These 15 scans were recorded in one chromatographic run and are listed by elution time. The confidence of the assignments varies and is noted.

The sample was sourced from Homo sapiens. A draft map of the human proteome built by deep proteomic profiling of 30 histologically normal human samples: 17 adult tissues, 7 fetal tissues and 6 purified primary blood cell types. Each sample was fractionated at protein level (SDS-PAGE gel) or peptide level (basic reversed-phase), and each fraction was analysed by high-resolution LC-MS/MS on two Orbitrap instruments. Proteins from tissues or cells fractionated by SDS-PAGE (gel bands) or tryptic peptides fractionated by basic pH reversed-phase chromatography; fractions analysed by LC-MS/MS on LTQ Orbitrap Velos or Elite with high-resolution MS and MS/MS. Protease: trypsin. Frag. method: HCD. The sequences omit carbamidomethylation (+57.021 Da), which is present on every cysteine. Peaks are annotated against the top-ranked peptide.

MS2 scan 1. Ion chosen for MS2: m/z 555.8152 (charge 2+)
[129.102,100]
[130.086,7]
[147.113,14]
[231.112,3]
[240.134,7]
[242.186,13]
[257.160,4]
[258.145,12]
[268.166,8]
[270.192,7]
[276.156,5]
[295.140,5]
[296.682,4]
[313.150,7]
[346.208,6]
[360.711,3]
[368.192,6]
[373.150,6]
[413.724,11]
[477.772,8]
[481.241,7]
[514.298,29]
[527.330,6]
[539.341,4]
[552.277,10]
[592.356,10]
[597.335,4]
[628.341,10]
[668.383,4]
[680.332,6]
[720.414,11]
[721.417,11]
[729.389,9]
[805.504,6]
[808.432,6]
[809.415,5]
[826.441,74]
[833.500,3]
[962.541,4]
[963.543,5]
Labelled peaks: 147.11 (y1), 346.21 (y3), 514.30 (y5), 628.34 (y6), 729.39 (y7), 826.44 (y8), 413.72 (y8++), 477.77 (y9++), 597.34 (b5), 130.09 (y1-NH3), 257.16 (y2-H2O), 258.15 (y2-NH3), 808.43 (y8-H2O), 809.42 (y8-NH3), 268.17 (b2-NH3), 129.10 (a1), 240.13 (int PAA), 295.14 (int PTN-H2O), 313.15 (int PTN), 368.19 (int PAAQ), 481.24 (int PTNPA), 552.28 (int PTNPAA)
ID: [+43.0058]-LKPTNPAAQK (99%)
Matched intensity: 76%; Protein's organism: Homo sapiens

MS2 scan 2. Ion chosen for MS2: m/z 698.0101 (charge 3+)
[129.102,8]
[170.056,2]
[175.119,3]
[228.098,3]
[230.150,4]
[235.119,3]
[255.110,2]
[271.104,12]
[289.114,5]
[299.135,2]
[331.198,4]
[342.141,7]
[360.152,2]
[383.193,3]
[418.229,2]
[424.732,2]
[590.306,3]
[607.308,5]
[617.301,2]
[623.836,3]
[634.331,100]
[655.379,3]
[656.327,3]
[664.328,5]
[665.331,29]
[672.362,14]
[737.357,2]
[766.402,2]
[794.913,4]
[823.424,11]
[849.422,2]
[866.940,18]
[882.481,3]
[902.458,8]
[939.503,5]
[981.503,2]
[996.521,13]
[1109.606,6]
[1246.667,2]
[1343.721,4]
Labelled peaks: 418.23 (y4), 882.48 (y9), 939.50 (y10), 996.52 (y11), 1109.61 (y12), 1246.67 (y13), 623.84 (y13++), 1343.72 (y14), 672.36 (y14++), 766.40 (y16++), 794.91 (y17++), 823.42 (y18++), 866.94 (y19++), 902.46 (y20++), 289.11 (b3), 360.15 (b4), 129.10 (y1-H2O), 170.06 (b2-H2O), 271.10 (b3-H2O), 342.14 (b4-H2O)
ID: [+43.0058]-SGTASGGSTPHLGGPGPGRPSSK (99%)
Matched intensity: 42%; Protein's organism: Homo sapiens

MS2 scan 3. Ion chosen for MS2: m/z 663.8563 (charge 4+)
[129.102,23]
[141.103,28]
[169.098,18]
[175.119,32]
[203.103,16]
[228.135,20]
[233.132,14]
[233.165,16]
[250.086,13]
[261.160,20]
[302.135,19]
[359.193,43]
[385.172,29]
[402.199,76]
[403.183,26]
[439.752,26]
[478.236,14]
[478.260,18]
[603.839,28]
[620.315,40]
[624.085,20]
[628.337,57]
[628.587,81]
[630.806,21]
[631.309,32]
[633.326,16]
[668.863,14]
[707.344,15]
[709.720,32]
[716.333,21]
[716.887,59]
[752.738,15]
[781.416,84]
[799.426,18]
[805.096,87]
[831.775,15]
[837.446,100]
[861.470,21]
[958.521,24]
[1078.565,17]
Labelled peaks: 175.12 (y1), 439.75 (y7++), 603.84 (y10++), 716.89 (y12++), 478.26 (y12+++), 709.72 (y18+++), 781.42 (y20+++), 805.10 (y21+++), 837.45 (y22+++), 628.34 (y22++++), 861.47 (y7-NH3), 628.59 (y22++++ isotope)
ID: [+43.0058]-VPASQPRPESKPESQIPPQRPQR (90%)
Matched intensity: 49%; Protein's organism: Homo sapiens

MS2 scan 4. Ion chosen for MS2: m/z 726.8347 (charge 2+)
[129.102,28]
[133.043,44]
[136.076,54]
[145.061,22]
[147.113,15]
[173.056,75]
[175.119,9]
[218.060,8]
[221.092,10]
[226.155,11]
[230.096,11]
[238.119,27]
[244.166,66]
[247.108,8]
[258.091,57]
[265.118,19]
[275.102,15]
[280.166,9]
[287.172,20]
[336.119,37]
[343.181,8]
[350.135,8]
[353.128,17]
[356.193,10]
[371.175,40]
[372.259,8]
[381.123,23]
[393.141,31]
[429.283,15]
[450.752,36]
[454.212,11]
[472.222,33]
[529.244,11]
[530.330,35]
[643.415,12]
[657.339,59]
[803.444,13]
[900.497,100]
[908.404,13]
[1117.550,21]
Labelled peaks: 147.11 (y1), 244.17 (y2), 372.26 (y3), 429.28 (y4), 530.33 (y5), 643.42 (y6), 803.44 (y7), 900.50 (y8), 450.75 (y8++), 1117.55 (y10), 173.06 (b1), 336.12 (b2), 393.14 (b3), 129.10 (y1-H2O), 226.16 (y2-H2O), 145.06 (a1), 218.06 (int GC), 221.09 (int YG), 230.10 (int CP-CO), 258.09 (int CP), 287.17 (int TGK), 371.18 (int PCI), 381.12 (int YGC), 472.22 (int PCIT), 529.24 (int PCITG), 657.34 (int PCITGK), 133.04 (imm C(cam)), 136.08 (imm Y)
ID: [+43.0058]-EYGCPCITGKPK (99%)
Matched intensity: 85%; Protein's organism: Homo sapiens

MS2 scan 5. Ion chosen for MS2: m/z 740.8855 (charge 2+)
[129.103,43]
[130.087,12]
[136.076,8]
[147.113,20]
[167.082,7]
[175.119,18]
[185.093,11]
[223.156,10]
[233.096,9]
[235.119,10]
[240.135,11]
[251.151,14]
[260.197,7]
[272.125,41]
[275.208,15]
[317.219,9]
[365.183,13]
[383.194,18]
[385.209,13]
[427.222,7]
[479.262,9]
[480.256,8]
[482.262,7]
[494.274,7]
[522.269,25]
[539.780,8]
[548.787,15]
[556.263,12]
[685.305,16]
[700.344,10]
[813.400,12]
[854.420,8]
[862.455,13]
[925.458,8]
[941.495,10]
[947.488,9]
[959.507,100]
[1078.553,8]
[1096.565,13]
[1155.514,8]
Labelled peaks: 147.11 (y1), 275.21 (y2), 862.46 (y7), 959.51 (y8), 480.26 (y8++), 1096.57 (y9), 548.79 (y9++), 272.13 (b2), 385.21 (b3), 522.27 (b4), 129.10 (y1-H2O), 130.09 (y1-NH3), 941.50 (y8-H2O), 1078.55 (y9-H2O), 539.78 (y9-H2O++), 494.27 (a4), 167.08 (int PS-H2O), 185.09 (int PS), 223.16 (int LH-CO), 235.12 (int HP), 251.15 (int LH), 427.22 (int PSLE), 556.26 (int PSLEE), 685.31 (int PSLEEE)
ID: [+43.0058]-DLLHPSLEEEKK (99%)
Matched intensity: 73%; Protein's organism: Homo sapiens

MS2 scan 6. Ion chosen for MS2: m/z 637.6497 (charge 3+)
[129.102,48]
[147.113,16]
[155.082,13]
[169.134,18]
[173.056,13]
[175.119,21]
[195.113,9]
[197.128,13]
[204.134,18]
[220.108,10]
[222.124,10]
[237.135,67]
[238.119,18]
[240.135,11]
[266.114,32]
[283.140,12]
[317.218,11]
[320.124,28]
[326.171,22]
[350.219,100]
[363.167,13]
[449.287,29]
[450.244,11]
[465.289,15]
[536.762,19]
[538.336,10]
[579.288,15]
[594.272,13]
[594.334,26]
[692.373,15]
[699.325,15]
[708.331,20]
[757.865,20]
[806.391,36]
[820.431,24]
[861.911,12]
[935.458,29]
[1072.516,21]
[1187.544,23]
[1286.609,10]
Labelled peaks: 175.12 (y1), 450.24 (y3), 579.29 (y4), 692.37 (y5), 820.43 (y6), 935.46 (y7), 1072.52 (y8), 536.76 (y8++), 1187.54 (y9), 594.27 (y9++), 1286.61 (y10), 708.33 (y11++), 757.87 (y12++), 806.39 (y13++), 699.33 (y11-H2O++), 861.91 (y14-NH3++), 283.14 (b2-NH3), 240.14 (b4-NH3++), 326.17 (int PVE)
ID: [+43.0058]-KQPVEVDHDQLEQFR (98%)
Matched intensity: 40%; Protein's organism: Homo sapiens

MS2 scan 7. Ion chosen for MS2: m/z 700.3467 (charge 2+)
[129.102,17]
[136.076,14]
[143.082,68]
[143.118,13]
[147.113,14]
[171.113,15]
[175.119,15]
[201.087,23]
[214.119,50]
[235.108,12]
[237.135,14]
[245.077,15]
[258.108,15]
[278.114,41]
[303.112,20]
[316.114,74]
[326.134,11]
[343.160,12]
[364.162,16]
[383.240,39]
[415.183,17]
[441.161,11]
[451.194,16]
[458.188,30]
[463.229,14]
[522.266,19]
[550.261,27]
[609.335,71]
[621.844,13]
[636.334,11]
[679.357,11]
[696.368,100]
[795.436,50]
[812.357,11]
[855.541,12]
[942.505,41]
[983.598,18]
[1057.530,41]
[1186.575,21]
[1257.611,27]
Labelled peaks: 147.11 (y1), 383.24 (y3), 609.34 (y5), 696.37 (y6), 795.44 (y7), 942.51 (y8), 1057.53 (y9), 1186.58 (y10), 1257.61 (y11), 143.08 (b1), 214.12 (b2), 343.16 (b3), 458.19 (b4), 129.10 (y1-H2O), 201.09 (int AE), 237.14 (int HV), 245.08 (int ED), 316.11 (int AED), 364.16 (int PEH), 451.19 (int SPEH), 463.23 (int PEHV)
ID: [+43.0058]-VAEDFVSPEHVK (99%)
Matched intensity: 71%

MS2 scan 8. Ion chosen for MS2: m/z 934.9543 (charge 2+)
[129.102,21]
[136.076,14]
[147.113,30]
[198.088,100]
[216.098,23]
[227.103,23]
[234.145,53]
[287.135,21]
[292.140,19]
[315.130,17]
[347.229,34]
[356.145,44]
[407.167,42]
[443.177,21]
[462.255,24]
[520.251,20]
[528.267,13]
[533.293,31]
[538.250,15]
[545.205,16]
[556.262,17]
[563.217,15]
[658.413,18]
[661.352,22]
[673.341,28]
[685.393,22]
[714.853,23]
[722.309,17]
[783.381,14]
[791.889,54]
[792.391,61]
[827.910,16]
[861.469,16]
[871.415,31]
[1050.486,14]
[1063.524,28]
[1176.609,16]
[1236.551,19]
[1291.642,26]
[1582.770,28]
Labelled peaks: 147.11 (y1), 234.15 (y2), 347.23 (y3), 462.26 (y4), 533.29 (y5), 661.35 (y6), 861.47 (y8), 1063.52 (y10), 1176.61 (y11), 1291.64 (y12), 714.85 (y13++), 1582.77 (y15), 791.89 (y15++), 216.10 (b2), 287.14 (b3), 129.10 (y1-H2O), 783.38 (y15-NH3++), 198.09 (b2-H2O), 292.14 (int PGH), 315.13 (int QAD), 407.17 (int PGHD), 520.25 (int PGHDL), 792.39 (y15++ isotope)
ID: [+43.0058]-TAAPGHDLSDTVQADLSK (99%)
Matched intensity: 68%; Protein's organism: Homo sapiens

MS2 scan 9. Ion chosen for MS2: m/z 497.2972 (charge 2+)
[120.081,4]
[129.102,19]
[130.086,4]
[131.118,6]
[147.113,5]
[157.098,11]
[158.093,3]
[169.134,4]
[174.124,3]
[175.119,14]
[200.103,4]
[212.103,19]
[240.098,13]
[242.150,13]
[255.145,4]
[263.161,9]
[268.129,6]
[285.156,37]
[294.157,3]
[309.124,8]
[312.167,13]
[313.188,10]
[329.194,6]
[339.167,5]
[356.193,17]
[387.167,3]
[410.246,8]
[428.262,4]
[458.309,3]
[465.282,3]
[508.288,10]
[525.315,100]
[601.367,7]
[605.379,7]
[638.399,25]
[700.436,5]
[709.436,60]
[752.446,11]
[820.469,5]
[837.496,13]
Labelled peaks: 175.12 (y1), 329.19 (y3), 428.26 (y4), 525.32 (y5), 263.16 (y5++), 638.40 (y6), 709.44 (y7), 837.50 (y8), 157.10 (b1), 285.16 (b2), 356.19 (b3), 158.09 (y1-NH3), 255.15 (y2-NH3), 312.17 (y3-NH3), 508.29 (y5-NH3), 820.47 (y8-NH3), 268.13 (b2-NH3), 339.17 (b3-NH3), 129.10 (a1), 200.10 (int QA), 313.19 (int QAL)
ID: [+43.0058]-LQALPVGPR (99%)
Matched intensity: 74%; Protein's organism: Homo sapiens

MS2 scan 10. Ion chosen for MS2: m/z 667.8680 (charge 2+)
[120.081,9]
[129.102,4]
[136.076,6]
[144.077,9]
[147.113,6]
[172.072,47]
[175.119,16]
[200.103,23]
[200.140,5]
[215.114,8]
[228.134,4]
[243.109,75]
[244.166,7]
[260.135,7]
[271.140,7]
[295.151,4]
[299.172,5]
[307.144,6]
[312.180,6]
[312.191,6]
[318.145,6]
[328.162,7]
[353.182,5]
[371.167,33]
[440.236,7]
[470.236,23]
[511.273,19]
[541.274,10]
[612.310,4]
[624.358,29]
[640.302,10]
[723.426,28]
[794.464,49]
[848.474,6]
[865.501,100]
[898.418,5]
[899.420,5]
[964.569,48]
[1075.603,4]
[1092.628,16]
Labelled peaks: 175.12 (y1), 312.18 (y2), 440.24 (y3), 511.27 (y4), 624.36 (y5), 723.43 (y6), 794.46 (y7), 865.50 (y8), 964.57 (y9), 1092.63 (y10), 172.07 (b2), 243.11 (b3), 371.17 (b4), 470.24 (b5), 541.27 (b6), 612.31 (b7), 295.15 (y2-NH3), 848.47 (y8-NH3), 1075.60 (y10-NH3), 144.08 (a2), 215.11 (a3), 200.10 (int AQ), 200.14 (int QV-CO), 228.13 (int QV), 271.14 (int AAQ), 299.17 (int AQV)
ID: [+43.0058]-GAAQVAAVLAQHR (99%)
Matched intensity: 87%; Protein's organism: Homo sapiens

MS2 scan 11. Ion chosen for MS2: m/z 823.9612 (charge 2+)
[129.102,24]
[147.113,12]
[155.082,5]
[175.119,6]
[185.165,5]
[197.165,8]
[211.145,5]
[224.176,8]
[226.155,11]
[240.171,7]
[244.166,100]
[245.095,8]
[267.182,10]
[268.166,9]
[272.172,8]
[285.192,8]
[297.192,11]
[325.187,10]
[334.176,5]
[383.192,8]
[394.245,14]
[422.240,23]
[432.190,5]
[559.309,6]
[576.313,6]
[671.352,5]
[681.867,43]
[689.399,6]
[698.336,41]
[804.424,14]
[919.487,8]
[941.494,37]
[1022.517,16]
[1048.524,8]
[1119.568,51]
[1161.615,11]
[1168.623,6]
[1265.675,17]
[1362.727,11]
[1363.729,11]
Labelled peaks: 147.11 (y1), 244.17 (y2), 559.31 (y5), 941.49 (y9), 1168.62 (y12), 1265.68 (y13), 1362.73 (y14), 681.87 (y14++), 285.19 (b2), 129.10 (y1-H2O), 226.16 (y2-H2O), 267.18 (b2-H2O), 268.17 (b2-NH3), 576.31 (b6-NH3), 689.40 (b7-NH3), 422.24 (b9-NH3++), 155.08 (int PG), 211.15 (int LP), 325.19 (int PGGI), 383.19 (int PGID), 1363.73 (y14 isotope)
ID: [+43.0058]-KLPPGGIPGIDLSDPK (80%) / [+43.0058]-KLPPGGLPGIDLSDPK (10%)
Leucine and isoleucine cannot be told apart here.

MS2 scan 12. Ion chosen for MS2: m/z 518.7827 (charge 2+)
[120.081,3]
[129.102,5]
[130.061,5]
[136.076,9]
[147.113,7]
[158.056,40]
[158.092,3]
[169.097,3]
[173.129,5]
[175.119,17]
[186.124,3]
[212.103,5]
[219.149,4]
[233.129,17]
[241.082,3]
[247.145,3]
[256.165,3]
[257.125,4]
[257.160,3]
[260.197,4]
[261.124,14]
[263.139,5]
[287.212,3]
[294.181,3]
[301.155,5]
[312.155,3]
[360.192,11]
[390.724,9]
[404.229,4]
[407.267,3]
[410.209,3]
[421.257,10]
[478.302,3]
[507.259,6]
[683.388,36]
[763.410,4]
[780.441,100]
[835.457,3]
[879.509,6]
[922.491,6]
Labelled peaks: 175.12 (y1), 421.26 (y3), 683.39 (y5), 780.44 (y6), 390.72 (y6++), 879.51 (y7), 158.06 (b1), 257.13 (b2), 158.09 (y1-NH3), 257.16 (y2-NH3), 404.23 (y3-NH3), 763.41 (y6-NH3), 130.06 (a1), 219.15 (int VF-CO), 233.13 (int PY-CO), 247.15 (int VF), 261.12 (int PY), 263.14 (int YV), 360.19 (int VPY), 410.21 (int YVF), 507.26 (int PYVF), 120.08 (imm F), 136.08 (imm Y)
ID: [+43.0058]-NVPYVFVR (99%)
Matched intensity: 83%; Protein's organism: Homo sapiens

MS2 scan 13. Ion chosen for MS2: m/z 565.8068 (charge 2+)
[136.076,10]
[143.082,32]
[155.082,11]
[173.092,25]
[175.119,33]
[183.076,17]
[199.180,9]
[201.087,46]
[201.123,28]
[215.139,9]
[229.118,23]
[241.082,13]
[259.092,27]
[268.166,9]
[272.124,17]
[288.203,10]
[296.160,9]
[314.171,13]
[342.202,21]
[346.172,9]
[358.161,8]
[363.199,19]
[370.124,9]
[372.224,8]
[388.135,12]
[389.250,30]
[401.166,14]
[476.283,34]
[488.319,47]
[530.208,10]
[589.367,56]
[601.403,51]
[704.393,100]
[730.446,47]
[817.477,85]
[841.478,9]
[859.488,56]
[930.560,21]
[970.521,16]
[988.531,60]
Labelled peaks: 175.12 (y1), 288.20 (y2), 389.25 (y3), 488.32 (y4), 601.40 (y5), 730.45 (y6), 859.49 (y7), 988.53 (y8), 143.08 (b1), 272.12 (b2), 401.17 (b3), 530.21 (b4), 372.22 (y3-NH3), 841.48 (y7-H2O), 970.52 (y8-H2O), 201.12 (int VT), 215.14 (int TL), 241.08 (int EE-H2O), 259.09 (int EE), 342.20 (int EIV), 370.12 (int EEE-H2O), 388.14 (int EEE)
ID: [+43.0058]-VEEEIVTLR (99%)
Matched intensity: 53%; Protein's organism: Homo sapiens

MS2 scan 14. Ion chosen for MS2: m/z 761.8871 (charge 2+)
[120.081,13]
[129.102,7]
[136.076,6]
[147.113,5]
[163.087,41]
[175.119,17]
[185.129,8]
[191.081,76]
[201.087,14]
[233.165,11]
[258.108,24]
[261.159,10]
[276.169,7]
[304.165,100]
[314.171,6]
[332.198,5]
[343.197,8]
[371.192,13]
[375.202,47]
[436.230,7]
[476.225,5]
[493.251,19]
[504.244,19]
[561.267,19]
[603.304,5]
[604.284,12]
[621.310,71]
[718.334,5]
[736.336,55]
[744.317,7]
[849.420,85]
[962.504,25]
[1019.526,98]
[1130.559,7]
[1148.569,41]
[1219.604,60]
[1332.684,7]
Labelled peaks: 175.12 (y1), 436.23 (y4), 493.25 (y5), 621.31 (y6), 736.34 (y7), 849.42 (y8), 962.50 (y9), 1019.53 (y10), 1148.57 (y11), 1219.60 (y12), 1332.68 (y13), 191.08 (b1), 304.17 (b2), 375.20 (b3), 504.24 (b4), 561.27 (b5), 476.23 (y5-NH3), 604.28 (y6-NH3), 1130.56 (y11-H2O), 163.09 (a1), 276.17 (a2), 185.13 (int IA), 201.09 (int AE), 258.11 (int AEG), 314.17 (int IAE), 371.19 (int IAEG), 120.08 (imm F)
ID: [+43.0058]-FIAEGIIDQGGGFR (99%)
Matched intensity: 93%; Protein's organism: Homo sapiens

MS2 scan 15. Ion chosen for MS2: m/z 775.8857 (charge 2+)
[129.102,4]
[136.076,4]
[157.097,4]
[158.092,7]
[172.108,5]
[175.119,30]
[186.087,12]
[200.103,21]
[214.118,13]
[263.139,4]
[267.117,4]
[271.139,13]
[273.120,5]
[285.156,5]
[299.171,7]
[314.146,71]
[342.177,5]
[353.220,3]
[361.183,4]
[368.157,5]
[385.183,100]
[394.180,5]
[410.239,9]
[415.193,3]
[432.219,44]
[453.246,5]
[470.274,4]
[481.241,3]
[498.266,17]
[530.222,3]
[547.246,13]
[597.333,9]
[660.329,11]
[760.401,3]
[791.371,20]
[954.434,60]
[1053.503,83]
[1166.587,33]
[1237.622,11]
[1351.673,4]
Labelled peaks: 175.12 (y1), 361.18 (y3), 432.22 (y4), 547.25 (y5), 660.33 (y6), 791.37 (y7), 954.43 (y8), 1053.50 (y9), 1166.59 (y10), 1237.62 (y11), 1351.67 (y12), 200.10 (b2), 314.15 (b3), 385.18 (b4), 498.27 (b5), 597.33 (b6), 760.40 (b7), 158.09 (y1-NH3), 273.12 (y2-NH3), 415.19 (y4-NH3), 530.22 (y5-NH3), 368.16 (b4-NH3), 481.24 (b5-NH3), 172.11 (a2), 470.27 (a5), 186.09 (int NA), 214.12 (int VN), 263.14 (int VY), 285.16 (int VNA), 299.17 (int NAI), 394.18 (int VYM), 136.08 (imm Y)
ID: [+43.0058]-GVNAIVYMIDAADR (99%)
Matched intensity: 93%; Protein's organism: Homo sapiens